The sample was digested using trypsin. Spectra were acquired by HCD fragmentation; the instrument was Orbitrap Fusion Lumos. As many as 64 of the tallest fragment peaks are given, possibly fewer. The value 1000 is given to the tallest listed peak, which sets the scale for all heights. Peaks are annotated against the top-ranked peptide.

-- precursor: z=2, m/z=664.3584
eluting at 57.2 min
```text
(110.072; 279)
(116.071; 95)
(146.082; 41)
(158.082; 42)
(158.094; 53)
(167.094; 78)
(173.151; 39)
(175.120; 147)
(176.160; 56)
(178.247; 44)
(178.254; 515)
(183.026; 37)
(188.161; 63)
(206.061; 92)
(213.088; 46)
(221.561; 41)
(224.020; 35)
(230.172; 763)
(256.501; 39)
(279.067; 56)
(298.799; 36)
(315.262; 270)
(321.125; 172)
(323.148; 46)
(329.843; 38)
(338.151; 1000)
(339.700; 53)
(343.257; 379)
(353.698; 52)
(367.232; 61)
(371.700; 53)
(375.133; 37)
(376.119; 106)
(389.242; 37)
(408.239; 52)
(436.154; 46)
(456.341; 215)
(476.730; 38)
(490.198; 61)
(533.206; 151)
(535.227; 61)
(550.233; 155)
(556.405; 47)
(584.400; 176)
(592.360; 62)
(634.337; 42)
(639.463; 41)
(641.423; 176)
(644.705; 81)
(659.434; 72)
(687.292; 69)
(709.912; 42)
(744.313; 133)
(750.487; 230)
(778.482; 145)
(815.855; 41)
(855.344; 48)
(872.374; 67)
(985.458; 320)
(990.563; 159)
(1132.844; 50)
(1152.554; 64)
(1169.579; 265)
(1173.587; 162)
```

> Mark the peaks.
175.120 -> y1, 338.151 -> y2, 550.233 -> y4, 687.292 -> y5, 744.313 -> y6, 872.374 -> y7, 985.458 -> y8, 343.257 -> b1, 456.341 -> b2, 584.400 -> b3, 641.423 -> b4, 778.482 -> b5, 990.563 -> b7, 158.094 -> y1-NH3, 321.125 -> y2-NH3, 436.154 -> y3-NH3, 533.206 -> y4-NH3, 855.344 -> y7-NH3, 315.262 -> a1, 556.405 -> a3, 750.487 -> a5, 213.088 -> internal PD, 279.067 -> internal DM(diox), 323.148 -> internal QGH, 376.119 -> internal PDM(diox), 110.072 -> Imm-H, 230.172 -> intact tag

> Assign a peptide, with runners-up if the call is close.
(tmt)-ILQGHPDM(diox)R
Reliability: 90%
Other contenders: n/a